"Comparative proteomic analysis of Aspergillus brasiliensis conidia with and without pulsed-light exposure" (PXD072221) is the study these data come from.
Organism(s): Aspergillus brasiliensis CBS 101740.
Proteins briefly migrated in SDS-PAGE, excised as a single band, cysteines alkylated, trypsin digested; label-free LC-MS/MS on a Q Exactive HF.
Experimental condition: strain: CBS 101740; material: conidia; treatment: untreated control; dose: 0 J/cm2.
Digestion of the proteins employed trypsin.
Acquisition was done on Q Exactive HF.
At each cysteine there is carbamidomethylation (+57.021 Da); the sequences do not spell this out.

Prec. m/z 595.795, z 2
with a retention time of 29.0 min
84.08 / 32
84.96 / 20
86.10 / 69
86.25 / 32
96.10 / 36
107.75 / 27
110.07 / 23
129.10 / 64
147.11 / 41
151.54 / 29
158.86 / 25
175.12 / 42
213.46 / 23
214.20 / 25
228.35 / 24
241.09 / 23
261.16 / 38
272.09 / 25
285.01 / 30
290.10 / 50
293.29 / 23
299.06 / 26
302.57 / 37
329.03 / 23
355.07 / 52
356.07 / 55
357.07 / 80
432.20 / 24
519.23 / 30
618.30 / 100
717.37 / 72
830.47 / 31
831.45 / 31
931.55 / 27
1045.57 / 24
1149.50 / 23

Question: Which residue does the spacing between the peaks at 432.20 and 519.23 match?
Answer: The observed gap, 87.03, agrees with the residue mass of serine (S), 87.03.

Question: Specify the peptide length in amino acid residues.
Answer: It contains 11 residues.

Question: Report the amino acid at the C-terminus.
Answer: R = arginine.

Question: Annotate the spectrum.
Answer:
* 86.10 = imm L/I
* 175.12 = y1
* 272.09 = b3-H2O
* 290.10 = b3
* 432.20 = y3
* 519.23 = y4
* 618.30 = y5
* 717.37 = y6

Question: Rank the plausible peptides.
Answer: SSDALVVSCPR, 0.99

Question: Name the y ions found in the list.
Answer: y1, y3, y4, y5 and y6.